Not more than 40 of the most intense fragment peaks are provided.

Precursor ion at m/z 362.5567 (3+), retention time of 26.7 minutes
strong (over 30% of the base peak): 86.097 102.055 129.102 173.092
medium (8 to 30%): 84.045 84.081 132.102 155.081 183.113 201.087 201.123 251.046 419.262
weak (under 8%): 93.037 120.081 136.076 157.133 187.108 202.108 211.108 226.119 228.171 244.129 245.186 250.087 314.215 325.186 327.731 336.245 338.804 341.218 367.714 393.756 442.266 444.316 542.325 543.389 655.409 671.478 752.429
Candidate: AEVDKVKALL
ID confidence: 99%
Modifications: none | Precursor error: -0.9 ppm | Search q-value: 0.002 | From protein: ATP-dependent RNA helicase DHX30 (DHX30, Q7L2E3) | Taxon: Homo sapiens | Measured neutral mass: 1084.648 Da
Fragment matches:
* 84.045 = imm(E-18)
* 84.081 = imm(K-17)
* 86.097 = imm(L/I)
* 102.055 = imm(E)
* 132.102 = y1
* 173.092 = a2
* 201.087 = b2
* 228.171 = int. KV
* 244.129 = int. DK
* 245.186 = y2
* 327.731 = y6-17(2+)
* 336.245 = y6(2+)
* 393.756 = y7(2+)
* 442.266 = int. VDKV
* 444.316 = y4
* 543.389 = y5
* 671.478 = y6
* 752.429 = b7-18

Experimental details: The origin of the sample is Homo sapiens. Recorded for this sample: material: kidney tumour tissue; clinical group: renal cell carcinoma; extract: HLA class I immunopeptides (W6/32 immunoprecipitation); fraction: 3. No protease step here; the peptides were measured undigested. Instrument of acquisition: Q Exactive HF.